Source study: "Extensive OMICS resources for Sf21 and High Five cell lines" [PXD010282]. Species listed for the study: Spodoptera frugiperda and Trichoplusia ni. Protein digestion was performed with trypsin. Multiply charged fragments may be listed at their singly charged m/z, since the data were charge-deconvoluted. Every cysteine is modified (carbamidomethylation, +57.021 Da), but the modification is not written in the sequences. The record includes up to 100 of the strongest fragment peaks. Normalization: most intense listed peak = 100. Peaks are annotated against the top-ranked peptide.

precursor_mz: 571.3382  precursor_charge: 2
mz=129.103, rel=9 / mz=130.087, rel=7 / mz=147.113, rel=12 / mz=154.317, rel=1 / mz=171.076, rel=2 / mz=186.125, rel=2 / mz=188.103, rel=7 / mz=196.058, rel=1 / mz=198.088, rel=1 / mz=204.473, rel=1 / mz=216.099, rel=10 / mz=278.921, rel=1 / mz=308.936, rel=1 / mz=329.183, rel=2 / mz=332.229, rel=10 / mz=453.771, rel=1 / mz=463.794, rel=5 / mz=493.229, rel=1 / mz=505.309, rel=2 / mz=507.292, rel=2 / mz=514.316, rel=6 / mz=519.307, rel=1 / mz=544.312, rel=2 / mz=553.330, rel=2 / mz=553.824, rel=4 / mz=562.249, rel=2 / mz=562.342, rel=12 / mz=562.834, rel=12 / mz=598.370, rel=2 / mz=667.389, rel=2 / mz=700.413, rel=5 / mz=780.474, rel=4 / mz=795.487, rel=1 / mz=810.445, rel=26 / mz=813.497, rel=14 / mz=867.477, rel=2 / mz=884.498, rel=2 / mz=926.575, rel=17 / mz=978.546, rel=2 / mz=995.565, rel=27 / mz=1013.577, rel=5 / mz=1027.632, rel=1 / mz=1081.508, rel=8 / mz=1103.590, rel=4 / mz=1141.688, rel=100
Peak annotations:
  147.113 y1 +K
  332.229 y3 +GK
  544.312 y5 +PD
  700.413 y6 +R
  813.497 y7 +I
  926.575 y8 +L
  463.794 y8++
  1027.632 y9 +T
  514.316 y9++
  216.099 b2 +NT
  329.183 b3 +L
  598.370 b5 +IR
  810.445 b7 +PD
  867.477 b8 +G
  995.565 b9 +K
  129.103 y1-H2O
  130.087 y1-NH3
  795.487 y7-H2O
  505.309 y9-H2O++
  198.088 b2-H2O
  978.546 b9-NH3
  188.103 a2
  562.342 prec-H2O++
  562.834 prec-NH3++
  186.125 GK internal
Match: NTLIRPDGKK
Confidence in the match: very high
Modified residues: none; Error: +0.3 ppm; Bonds covered: 8 of 9; Measured neutral mass: 1140.662 Da; Termini: one end was not made by the enzyme; Residues the ladder does not order: P6-D7